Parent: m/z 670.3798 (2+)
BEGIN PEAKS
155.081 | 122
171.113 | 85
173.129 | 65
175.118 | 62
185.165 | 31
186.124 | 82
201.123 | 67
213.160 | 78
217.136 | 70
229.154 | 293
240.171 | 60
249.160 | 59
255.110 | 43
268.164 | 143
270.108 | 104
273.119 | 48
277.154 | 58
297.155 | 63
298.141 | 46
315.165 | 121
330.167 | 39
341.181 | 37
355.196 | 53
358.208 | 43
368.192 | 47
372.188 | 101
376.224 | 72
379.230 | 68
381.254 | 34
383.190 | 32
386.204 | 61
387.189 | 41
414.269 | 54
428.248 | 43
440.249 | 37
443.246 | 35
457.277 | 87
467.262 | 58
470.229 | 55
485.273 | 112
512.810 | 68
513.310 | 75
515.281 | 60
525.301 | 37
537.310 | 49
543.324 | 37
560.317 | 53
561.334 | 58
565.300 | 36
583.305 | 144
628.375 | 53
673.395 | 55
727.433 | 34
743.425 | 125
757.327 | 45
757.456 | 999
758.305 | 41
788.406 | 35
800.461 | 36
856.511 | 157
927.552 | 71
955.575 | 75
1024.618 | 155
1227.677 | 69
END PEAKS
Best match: LSDPGIPVSVLSR, probability 99%
Calculated monoisotopic mass: 1338.7507 Da
Matched intensity: 45%
Bond coverage: 7 of 12
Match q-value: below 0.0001
Fragment ions:
BEGIN PEAKS
155.081 | 122 [?]
171.113 | 85 [?]
173.129 | 65 [a2]
175.118 | 62 [y1]
185.165 | 31 [?]
186.124 | 82 [?]
201.123 | 67 [b2]
213.160 | 78 [?]
217.136 | 70 [?]
229.154 | 293 [?]
240.171 | 60 [?]
249.160 | 59 [?]
255.110 | 43 [?]
268.164 | 143 [internal PGI]
270.108 | 104 [internal DPG]
273.119 | 48 [?]
277.154 | 58 [?]
297.155 | 63 [?]
298.141 | 46 [b3-H2O]
315.165 | 121 [?]
330.167 | 39 [?]
341.181 | 37 [?]
355.196 | 53 [?]
358.208 | 43 [y3-NH3]
368.192 | 47 [?]
372.188 | 101 [?]
376.224 | 72 [?]
379.230 | 68 [y7++]
381.254 | 34 [?]
383.190 | 32 [internal DPGI]
386.204 | 61 [?]
387.189 | 41 [?]
414.269 | 54 [?]
428.248 | 43 [?]
440.249 | 37 [?]
443.246 | 35 [?]
457.277 | 87 [y4-NH3]
467.262 | 58 [?]
470.229 | 55 [b5]
485.273 | 112 [?]
512.810 | 68 [y10++]
513.310 | 75 [y10++ iso1]
515.281 | 60 [?]
525.301 | 37 [?]
537.310 | 49 [?]
543.324 | 37 [y5-H2O]
560.317 | 53 [?]
561.334 | 58 [y5]
565.300 | 36 [b6-H2O]
583.305 | 144 [b6]
628.375 | 53 [?]
673.395 | 55 [?]
727.433 | 34 [?]
743.425 | 125 [?]
757.327 | 45 [?]
757.456 | 999 [y7]
758.305 | 41 [?]
788.406 | 35 [?]
800.461 | 36 [?]
856.511 | 157 [?]
927.552 | 71 [y9]
955.575 | 75 [?]
1024.618 | 155 [y10]
1227.677 | 69 [?]
END PEAKS
Probable second peptide in the scan: LGGSAVISLEGKPL/2 at m/z 670.89, with b2 171.11, y2 229.15, b4 315.17, b5 386.20, y4 414.27, b6 485.27, y7 743.43, y8 856.51, y9 955.58

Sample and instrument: The sample was obtained from Cricetulus griseus. Conditions of this sample: strain: CHO-K1 (monoclonal antibody producing); material: cells; medium: SFM-II; treatment: 37 °C (no shift). The digestion used trypsin. Instrument and fragmentation method: Orbitrap Eclipse, HCD.